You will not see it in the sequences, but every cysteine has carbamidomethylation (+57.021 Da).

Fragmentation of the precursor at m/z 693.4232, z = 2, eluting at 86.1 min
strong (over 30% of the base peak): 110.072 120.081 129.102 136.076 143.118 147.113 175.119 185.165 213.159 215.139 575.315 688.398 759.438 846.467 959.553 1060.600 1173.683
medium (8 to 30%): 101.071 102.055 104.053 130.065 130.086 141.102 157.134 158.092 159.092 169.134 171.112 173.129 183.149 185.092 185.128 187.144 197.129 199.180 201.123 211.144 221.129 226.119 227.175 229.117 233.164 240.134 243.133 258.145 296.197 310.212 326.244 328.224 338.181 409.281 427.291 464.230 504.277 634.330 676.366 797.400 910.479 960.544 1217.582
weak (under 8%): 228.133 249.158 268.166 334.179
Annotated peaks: 175.119 = y1 | 504.277 = y4 | 575.315 = y5 | 688.398 = y6 | 759.438 = y7 | 846.467 = y8 | 959.553 = y9 | 1060.600 = y10 | 1173.683 = y11 | 213.159 = b2 | 326.244 = b3 | 427.291 = b4 | 158.092 = y1-NH3 | 409.281 = b4-H2O | 185.165 = a2 | 157.134 = internal AI-CO | 173.129 = internal LS-CO | 185.128 = internal AI | 187.144 = internal LT-CO | 197.129 = internal LT-H2O | 199.180 = internal IL-CO | 201.123 = internal LS | 215.139 = internal LT | 227.175 = internal IL | 229.117 = internal LD | 310.212 = internal ILT-H2O | 328.224 = internal ILT
Peptide: VILTLSAIATLDR (near certain)
Modified residues: none
Elemental formula: C62H112N16O19
Precursor mass error: +2.1 ppm
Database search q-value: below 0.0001
Protein: PGAP2-interacting protein (CWH43, Q9H720)
Protein positions: 155-167
Protein's organism: Homo sapiens
Precursor neutral mass: 1384.832 Da

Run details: Taxonomy: Homo sapiens. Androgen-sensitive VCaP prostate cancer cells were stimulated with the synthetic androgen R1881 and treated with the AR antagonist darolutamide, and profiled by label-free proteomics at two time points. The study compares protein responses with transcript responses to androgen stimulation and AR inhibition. Conditions of this sample: strain: VCaP; material: prostate cancer cell line. Protease for the digest: trypsin. How were the spectra acquired? On Q Exactive Plus, using HCD.